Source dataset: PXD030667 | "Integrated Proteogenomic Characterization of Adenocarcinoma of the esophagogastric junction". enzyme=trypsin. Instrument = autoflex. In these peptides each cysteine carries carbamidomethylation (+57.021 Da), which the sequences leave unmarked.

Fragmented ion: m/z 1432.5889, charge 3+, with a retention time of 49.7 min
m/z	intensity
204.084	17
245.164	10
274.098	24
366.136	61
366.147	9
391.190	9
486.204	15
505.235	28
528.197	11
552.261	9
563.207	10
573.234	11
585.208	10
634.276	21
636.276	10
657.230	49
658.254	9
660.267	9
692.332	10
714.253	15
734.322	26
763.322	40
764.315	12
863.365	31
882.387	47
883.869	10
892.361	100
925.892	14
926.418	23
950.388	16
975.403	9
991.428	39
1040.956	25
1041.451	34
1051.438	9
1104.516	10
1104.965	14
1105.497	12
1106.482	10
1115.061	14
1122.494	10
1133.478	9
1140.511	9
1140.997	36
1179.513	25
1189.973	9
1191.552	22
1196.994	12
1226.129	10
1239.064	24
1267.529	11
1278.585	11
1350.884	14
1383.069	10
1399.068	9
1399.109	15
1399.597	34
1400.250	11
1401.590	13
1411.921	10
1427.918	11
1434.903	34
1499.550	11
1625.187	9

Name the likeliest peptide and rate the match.
LSSSEETESTQCCPGS[+79.9663]PVAQTESPCDLSSIVEEENTDR
Match confidence: probable, 85%
Alternatives: LSSSEETESTQCCPGSPVAQTES[+79.9663]PCDLSSIVEEENTDR (outside chance, 10%)
The doubt is over which residue is modified.

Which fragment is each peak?
391.19 -> y3; 505.24 -> y4; 634.28 -> y5; 763.32 -> y6; 892.36 -> y7; 991.43 -> y8; 1104.52 -> y9; 1191.55 -> y10; 1278.59 -> y11; 882.39 -> y15++; 925.89 -> y16++; 1040.96 -> y18++; 1104.97 -> y19++; 1140.51 -> y20++; 1399.11 -> y25++; 734.32 -> b7; 863.37 -> b8; 950.39 -> b9; 1051.44 -> b10; 1179.51 -> b11; 1499.55 -> b13; 486.20 -> internal PCDL; 573.23 -> internal PCDLS; 660.27 -> internal PCDLSS; 1041.45 -> y18++ iso1

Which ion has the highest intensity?
The m/z 892.361 peak is y7, meaning the last 7 residues (EEENTDR), charge 1+.